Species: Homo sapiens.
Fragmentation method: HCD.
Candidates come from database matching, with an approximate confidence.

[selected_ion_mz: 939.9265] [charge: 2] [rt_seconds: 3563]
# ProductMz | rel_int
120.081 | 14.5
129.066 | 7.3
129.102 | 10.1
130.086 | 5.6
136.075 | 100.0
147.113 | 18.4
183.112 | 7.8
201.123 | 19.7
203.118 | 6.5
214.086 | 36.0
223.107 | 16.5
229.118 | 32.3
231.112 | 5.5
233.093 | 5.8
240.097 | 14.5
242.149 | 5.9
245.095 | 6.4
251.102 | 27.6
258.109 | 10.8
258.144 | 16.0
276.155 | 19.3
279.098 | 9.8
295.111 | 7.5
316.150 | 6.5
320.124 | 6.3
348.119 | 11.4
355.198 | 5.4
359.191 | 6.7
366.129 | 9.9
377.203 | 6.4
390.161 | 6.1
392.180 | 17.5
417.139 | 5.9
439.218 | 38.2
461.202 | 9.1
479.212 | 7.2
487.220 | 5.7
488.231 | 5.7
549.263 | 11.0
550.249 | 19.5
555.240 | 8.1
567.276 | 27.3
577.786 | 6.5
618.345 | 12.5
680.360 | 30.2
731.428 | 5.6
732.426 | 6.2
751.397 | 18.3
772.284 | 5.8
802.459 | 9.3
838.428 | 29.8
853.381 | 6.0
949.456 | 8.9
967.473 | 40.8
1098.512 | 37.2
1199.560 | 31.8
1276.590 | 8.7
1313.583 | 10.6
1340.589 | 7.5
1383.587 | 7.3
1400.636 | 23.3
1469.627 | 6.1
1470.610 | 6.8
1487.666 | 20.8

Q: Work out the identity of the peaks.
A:
  136.075 Imm-Y
  967.473 y8
  439.218 y3
  1098.512 y9
  229.118 b2
  1199.560 y10
  680.360 y5
  838.428 y7
  251.102 int. YS
  567.276 y4
  1400.636 y12
  1487.666 y13
  201.123 a2
  550.249 y4-NH3
  276.155 y2
  147.113 y1
  751.397 y6
  392.180 b3
  223.107 int. YS-CO
  258.144 y2-H2O
  348.119 int. MES
  549.263 y4-H2O
  129.102 y1-H2O
  366.129 int. DYS
  279.098 int. DY
  461.202 b4-H2O
  949.456 y8-H2O
  479.212 b4
  390.161 int. SSNT
  242.149 int. LQ
  233.093 int. YS-H2O
  130.086 y1-NH3

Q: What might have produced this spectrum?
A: LDYSSNTMESALQYEK
How sure: almost certain, 99%

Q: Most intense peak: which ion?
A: The peak at m/z 136.075 belongs to Imm-Y, i.e. the immonium ion of tyrosine.

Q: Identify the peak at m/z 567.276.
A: m/z 567.276 corresponds to y4, i.e. the last 4 residues (QYEK), charge 1+.